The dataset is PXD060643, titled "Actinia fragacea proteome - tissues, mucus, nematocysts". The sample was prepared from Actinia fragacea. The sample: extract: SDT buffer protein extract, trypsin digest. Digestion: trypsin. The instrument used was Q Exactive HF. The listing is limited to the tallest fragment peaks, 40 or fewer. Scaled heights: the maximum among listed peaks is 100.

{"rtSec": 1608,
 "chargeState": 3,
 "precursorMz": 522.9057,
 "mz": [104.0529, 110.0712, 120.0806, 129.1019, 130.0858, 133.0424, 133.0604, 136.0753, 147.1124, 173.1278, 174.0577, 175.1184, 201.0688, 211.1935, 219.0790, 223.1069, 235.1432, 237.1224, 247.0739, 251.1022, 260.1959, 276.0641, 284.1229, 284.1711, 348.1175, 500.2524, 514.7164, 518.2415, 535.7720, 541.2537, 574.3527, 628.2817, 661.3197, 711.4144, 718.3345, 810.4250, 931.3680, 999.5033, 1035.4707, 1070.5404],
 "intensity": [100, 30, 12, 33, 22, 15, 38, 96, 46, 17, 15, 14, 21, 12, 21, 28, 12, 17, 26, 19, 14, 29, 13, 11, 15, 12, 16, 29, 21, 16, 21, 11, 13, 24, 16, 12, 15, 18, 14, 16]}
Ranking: {"MDSYAC(+57.02)QHSLNIK": 0.99}
PTMs: carbamidomethylation on C6
Calculated mass: 1565.6966 Da
Explained intensity: 62%
Specificity: one end was not made by the enzyme
Interpreted peaks:
  104.0529 imm(M)
  110.0712 imm(H)
  129.1019 y1-H2O
  130.0858 y1-NH3
  133.0424 imm(C(cam))
  136.0753 imm(Y)
  147.1124 y1
  219.0790 a2
  223.1069 int SY-CO
  247.0739 b2
  251.1022 int SY
  260.1959 y2
  500.2524 y8++
  535.7720 y9++
  574.3527 y5
  711.4144 y6
  718.3345 y12++
  999.5033 y8
  1070.5404 y9